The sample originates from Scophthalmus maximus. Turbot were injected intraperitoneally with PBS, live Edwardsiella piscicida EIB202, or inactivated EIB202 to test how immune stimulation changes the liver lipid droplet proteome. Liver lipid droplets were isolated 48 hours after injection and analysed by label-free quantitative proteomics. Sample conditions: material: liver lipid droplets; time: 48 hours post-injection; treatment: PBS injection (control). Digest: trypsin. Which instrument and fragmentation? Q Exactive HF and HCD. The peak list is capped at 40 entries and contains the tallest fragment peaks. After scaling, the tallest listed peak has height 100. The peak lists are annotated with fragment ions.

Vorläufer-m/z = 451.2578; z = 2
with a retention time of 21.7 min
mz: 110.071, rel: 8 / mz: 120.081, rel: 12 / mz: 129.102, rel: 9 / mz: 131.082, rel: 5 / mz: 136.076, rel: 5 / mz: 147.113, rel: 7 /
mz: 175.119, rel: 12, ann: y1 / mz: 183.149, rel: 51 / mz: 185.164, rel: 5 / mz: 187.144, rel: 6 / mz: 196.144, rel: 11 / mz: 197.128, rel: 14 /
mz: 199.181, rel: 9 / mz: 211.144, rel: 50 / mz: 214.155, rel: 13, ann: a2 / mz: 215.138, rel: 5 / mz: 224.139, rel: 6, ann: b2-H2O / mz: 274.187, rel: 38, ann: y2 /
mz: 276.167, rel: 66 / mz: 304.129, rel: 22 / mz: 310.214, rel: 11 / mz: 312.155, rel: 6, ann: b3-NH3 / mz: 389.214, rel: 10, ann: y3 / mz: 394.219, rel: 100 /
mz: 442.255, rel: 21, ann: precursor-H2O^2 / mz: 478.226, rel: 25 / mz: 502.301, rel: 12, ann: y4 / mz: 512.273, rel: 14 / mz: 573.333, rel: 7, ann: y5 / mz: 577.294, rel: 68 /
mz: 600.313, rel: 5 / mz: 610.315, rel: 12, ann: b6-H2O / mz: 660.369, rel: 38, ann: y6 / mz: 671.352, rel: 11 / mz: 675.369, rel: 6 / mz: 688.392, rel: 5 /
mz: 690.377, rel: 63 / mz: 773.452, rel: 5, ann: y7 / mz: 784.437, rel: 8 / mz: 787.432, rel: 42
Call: QLSALDVR (secure)
Modified residues: none
Elemental formula: C38H68N12O13
Theoretical neutral mass: 900.5029 Da
Precursor error: -2.0 ppm
Bonds covered: 7 of 7
Observed mass: 900.501 Da
Residues whose order the peaks leave open: none
Another precursor seems to contribute: IPLVSDTR, charge 2, m/z 450.76; its peaks: b2 at 211.144, y2 at 276.167, y4 at 478.226, y5 at 577.294, y6 at 690.377, y7 at 787.432